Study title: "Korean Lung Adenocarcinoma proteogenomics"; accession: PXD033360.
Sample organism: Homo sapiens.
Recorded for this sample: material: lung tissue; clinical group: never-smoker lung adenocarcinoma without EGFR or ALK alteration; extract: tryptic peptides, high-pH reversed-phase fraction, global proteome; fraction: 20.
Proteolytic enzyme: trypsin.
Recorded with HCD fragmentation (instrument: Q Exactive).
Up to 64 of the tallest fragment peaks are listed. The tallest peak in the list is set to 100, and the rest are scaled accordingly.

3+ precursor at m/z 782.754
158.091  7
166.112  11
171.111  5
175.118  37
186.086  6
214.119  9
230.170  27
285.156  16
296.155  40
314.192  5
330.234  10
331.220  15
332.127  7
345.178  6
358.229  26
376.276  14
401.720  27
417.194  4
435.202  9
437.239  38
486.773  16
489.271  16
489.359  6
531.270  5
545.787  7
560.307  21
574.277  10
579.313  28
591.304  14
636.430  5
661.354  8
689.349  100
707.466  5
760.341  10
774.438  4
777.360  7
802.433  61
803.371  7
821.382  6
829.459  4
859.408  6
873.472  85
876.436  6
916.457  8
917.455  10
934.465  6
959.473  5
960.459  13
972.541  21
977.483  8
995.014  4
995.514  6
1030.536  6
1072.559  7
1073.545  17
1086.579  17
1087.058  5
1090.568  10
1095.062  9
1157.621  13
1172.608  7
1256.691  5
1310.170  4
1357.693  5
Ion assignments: y1 (175.12) | y2 (331.22) | y2^2+ (166.11) | y4 (591.30) | y4^2+ (296.16) | y7 (876.44) | y8 (977.48) | y9 (1090.57) | y9^2+ (545.79) | y15^2+ (829.46) | y18^2+ (995.01) | b1 (358.23) | b2 (489.27) | b3 (560.31) | b4 (689.35) | b5 (802.43) | b6 (873.47) | b7 (972.54) | b8 (1086.58) | b9 (1157.62) | b10 (1256.69) | y1-NH3 (158.09) | y2-NH3 (314.19) | y4-NH3 (574.28) | y6-NH3 (760.34) | y7-NH3 (859.41) | y8-H2O (959.47) | y8-NH3 (960.46) | y9-H2O (1072.56) | y9-NH3 (1073.55) | y10-NH3 (1172.61) | y12-NH3 (1357.69) | a1 (330.23) | a4 (661.35) | a5 (774.44) | internal-AV (171.11) | internal-NA (186.09) | internal-VN (214.12) | internal-AVN (285.16) | internal-MAE (332.13) | internal-MER (417.19) | whole tag (230.17) | y18^2+ M+1 (995.51)
Proposed peptide: [TMT6plex]-QMAEIAVNAVLTVADMERR
Probability correct: 99%
Elemental formula: C96[13C]4H173N28[15N]O31S2 | Explained intensity: 76% | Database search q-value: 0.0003 | From protein: T-complex protein 1 subunit epsilon (CCT5, P48643) | Location: 184-202 | Measured neutral mass: 2345.240 Da